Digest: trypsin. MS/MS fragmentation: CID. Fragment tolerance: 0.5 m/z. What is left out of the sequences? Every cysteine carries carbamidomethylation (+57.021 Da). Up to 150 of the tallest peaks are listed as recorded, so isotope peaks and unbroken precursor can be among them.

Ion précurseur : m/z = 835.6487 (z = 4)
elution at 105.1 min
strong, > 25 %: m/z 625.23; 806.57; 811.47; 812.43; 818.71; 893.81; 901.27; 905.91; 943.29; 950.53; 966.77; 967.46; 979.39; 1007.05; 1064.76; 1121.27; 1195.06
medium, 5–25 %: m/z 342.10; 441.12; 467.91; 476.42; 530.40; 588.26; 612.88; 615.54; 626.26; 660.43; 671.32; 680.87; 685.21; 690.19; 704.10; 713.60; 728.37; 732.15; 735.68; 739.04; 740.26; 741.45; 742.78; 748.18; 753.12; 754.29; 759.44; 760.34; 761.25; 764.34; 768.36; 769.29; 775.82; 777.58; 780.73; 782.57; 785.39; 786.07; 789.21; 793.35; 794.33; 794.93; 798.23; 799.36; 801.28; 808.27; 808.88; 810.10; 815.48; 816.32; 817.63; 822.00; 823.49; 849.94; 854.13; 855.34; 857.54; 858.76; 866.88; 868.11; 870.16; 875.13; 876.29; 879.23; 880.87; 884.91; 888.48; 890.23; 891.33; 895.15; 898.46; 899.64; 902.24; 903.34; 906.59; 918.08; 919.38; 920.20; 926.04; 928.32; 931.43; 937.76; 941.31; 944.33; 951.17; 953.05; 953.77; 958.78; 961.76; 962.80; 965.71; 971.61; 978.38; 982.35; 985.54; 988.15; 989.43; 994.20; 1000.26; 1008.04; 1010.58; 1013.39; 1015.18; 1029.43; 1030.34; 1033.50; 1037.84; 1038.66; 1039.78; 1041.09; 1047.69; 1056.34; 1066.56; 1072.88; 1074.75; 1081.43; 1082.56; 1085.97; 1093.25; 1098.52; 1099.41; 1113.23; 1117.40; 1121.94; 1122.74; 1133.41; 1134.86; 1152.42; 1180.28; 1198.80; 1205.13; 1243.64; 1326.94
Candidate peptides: {"VEIVAINDPFIDLNYMVYM(ox)FQYDSTHGK as its M+1 isotope": "45%", "VEIVAINDPFIDLNYMVYM(ox)FQ(deam)YDSTHGK": "20%"}
Neutral mass: 3338.566 Da (M+1 peak)
Peak identities (best match):
b3+ 342.10
b6+ 625.23
b6+ 13C 626.26
b14++ 777.58
y15++ 950.53
y24+++ 966.77
y16++ 1007.05
y17++ 1064.76
b10+ 1098.52
b10+ 13C 1099.41
y18++ 1121.27